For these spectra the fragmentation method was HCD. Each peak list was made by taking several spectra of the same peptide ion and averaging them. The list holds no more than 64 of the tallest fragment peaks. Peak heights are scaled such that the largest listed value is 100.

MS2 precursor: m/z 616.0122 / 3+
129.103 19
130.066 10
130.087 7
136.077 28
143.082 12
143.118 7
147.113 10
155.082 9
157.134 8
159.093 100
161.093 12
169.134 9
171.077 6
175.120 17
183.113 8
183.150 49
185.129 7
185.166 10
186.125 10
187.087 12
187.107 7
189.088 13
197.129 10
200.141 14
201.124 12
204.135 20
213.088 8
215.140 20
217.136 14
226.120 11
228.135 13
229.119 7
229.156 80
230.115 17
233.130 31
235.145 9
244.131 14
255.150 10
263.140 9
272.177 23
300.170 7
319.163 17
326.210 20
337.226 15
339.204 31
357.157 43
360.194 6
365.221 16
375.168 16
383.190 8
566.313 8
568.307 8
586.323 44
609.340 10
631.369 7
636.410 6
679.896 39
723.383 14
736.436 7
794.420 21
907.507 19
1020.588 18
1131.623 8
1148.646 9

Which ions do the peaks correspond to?
y1-H2O	129.103
y1-NH3	130.087
y1	147.113
internal PG	155.082
internal LA-CO	157.134
imm. W	159.093
a2	161.093
b2-H2O	171.077
internal LA	185.129
y2-H2O	186.125
y2-NH3	187.107
b2	189.088
internal IN(deam)-CO	201.124
y2	204.135
internal IN(deam)	229.119
internal WL-CO	272.177
internal WL	300.170
y3	319.163
internal PLQ	339.204
b3-H2O	357.157
b3	375.168
internal PGIN(deam)	383.190
y11-NH3 2+	566.313
y6	586.323
y12 2+	631.369
internal PLQLLA	636.410
y13 2+	679.896
y7	723.383
y14 2+	736.436
y8	794.420
y9	907.507
y10	1020.588
y11-NH3	1131.623
y11	1148.646

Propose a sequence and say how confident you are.
STWLPLQLLAHPGIN(deam)GK (99%)

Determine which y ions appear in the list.
y1, y2, y3, y6, y7, y8, y9, y10, y11, y12, y13 and y14.

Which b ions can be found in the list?
b2 and b3.